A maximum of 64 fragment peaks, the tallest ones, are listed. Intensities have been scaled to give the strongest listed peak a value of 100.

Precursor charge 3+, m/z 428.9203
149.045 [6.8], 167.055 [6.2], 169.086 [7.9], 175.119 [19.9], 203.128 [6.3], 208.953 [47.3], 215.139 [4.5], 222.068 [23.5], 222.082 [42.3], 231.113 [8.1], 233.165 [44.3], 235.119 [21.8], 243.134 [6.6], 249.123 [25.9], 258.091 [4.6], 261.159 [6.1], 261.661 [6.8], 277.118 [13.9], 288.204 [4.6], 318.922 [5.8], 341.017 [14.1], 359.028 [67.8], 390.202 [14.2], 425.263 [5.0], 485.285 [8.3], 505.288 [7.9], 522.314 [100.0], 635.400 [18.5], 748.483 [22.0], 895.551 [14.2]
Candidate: FLEFLLPHIR
Estimated confidence: 0.99
Mods: none
Chemical formula: C64H97N15O13
Theoretical neutral mass: 1283.7390 Da
Error: +0.0 ppm
Backbone bonds with an ion: 8 of 9
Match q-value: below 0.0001
Observed mass: 1283.739 Da
Order taken from the database: F1-L2
Annotation:
* 175.119 = y1
* 215.139 = int(LE-CO)
* 233.165 = a2
* 235.119 = int(PH)
* 243.134 = int(LE)
* 249.123 = int(EF-CO)
* 261.159 = b2
* 261.661 = y4²⁺
* 277.118 = int(EF)
* 288.204 = y2
* 390.202 = b3
* 425.263 = y3
* 505.288 = y4-NH3
* 522.314 = y4
* 635.400 = y5
* 748.483 = y6
* 895.551 = y7

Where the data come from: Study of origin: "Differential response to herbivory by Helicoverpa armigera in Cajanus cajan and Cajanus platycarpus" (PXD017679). The sample was sourced from Cajanus cajan. Sample details: material: leaf. The proteins had been digested by trypsin. Which instrument? Q Exactive HF.